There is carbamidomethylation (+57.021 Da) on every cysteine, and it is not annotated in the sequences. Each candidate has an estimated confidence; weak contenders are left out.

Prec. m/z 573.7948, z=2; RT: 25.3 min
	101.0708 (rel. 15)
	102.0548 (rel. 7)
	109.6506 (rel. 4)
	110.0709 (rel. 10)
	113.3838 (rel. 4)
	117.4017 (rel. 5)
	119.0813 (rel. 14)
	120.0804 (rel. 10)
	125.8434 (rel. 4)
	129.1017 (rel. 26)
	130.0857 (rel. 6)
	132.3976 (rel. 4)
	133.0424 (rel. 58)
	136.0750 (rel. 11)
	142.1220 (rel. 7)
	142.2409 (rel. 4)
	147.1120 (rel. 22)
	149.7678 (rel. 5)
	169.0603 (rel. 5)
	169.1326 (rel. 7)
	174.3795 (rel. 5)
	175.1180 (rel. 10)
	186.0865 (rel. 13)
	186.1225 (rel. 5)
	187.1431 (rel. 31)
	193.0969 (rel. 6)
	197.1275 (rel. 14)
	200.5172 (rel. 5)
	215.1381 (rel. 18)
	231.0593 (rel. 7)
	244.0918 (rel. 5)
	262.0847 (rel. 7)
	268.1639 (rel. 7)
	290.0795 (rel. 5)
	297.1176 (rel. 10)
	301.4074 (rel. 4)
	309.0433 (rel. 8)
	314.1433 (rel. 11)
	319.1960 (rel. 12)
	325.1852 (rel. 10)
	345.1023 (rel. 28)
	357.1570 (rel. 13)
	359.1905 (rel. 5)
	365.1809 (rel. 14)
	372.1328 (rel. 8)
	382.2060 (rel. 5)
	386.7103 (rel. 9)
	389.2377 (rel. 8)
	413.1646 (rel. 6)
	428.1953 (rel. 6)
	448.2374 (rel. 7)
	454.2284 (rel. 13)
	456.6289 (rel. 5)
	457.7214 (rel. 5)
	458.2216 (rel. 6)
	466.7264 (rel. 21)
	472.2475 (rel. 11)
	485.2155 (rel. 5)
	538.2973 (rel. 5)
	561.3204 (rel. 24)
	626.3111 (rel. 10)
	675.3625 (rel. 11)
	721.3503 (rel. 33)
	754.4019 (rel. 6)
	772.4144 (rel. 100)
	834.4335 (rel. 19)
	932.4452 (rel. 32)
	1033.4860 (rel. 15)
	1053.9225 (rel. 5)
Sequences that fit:
1) ITCPNLETAK - high
Elemental formula: C48H83N13O17S
Explained intensity: 58%
Cleavages seen: 8 of 9
From protein: Protein CutA homolog (LOC116297729, A0A6P8I2X6)
Precursor neutral mass: 1145.575 Da
Peptide ends: one end was not made by the enzyme
What each peak is: 102.05 [imm(E)], 129.10 [y1-H2O], 130.09 [y1-NH3], 133.04 [imm(C(cam))], 147.11 [y1], 187.14 [a2], 197.13 [b2-H2O], 215.14 [b2], 262.08 [TC internal], 319.20 [y3], 325.19 [PNL internal], 357.16 [b3-H2O], 372.13 [CPN internal], 386.71 [y7++], 448.24 [y4], 454.23 [PNLE internal], 457.72 [y8-H2O++], 458.22 [NLET internal], 466.73 [y8++], 485.22 [CPNL internal], 561.32 [y5], 626.31 [PNLETA internal], 675.36 [y6], 754.40 [y7-H2O], 772.41 [y7], 932.45 [y8], 1033.49 [y9]

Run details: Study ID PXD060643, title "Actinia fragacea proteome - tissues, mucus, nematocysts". The specimen is from Actinia fragacea. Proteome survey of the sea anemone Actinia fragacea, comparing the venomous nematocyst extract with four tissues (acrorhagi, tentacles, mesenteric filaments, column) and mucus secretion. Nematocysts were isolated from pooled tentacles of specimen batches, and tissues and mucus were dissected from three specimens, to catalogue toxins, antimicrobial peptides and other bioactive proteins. Protease: trypsin. Data acquired on Q Exactive HF.